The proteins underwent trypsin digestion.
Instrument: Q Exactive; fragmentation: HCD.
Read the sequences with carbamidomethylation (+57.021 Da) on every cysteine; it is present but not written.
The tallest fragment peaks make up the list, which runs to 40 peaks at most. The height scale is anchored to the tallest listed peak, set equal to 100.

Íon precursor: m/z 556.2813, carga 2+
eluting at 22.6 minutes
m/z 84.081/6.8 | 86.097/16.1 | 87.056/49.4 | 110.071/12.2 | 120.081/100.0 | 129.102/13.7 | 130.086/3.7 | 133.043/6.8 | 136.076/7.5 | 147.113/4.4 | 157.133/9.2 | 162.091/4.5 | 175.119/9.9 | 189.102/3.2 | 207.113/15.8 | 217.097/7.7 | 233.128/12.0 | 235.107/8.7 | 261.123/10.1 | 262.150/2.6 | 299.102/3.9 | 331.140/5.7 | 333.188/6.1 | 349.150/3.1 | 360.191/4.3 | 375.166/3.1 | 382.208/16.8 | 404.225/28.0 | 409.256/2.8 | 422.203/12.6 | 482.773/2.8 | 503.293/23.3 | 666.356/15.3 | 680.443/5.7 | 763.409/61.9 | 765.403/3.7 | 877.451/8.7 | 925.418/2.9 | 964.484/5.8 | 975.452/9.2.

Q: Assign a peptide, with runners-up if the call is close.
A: FSNPYVAASR, high

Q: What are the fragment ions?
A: 87.06 -> immonium N | 120.08 -> immonium F | 136.08 -> immonium Y | 175.12 -> y1 | 207.11 -> a2 | 217.10 -> b2-H2O | 233.13 -> int PY-CO | 235.11 -> b2 | 261.12 -> int PY | 262.15 -> y2 | 331.14 -> b3-H2O | 333.19 -> y3 | 349.15 -> b3 | 360.19 -> int PYV | 375.17 -> int NPY | 382.21 -> y7(2+) | 404.23 -> y4 | 503.29 -> y5 | 666.36 -> y6 | 763.41 -> y7 | 877.45 -> y8 | 964.48 -> y9

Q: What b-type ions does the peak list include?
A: b2 and b3.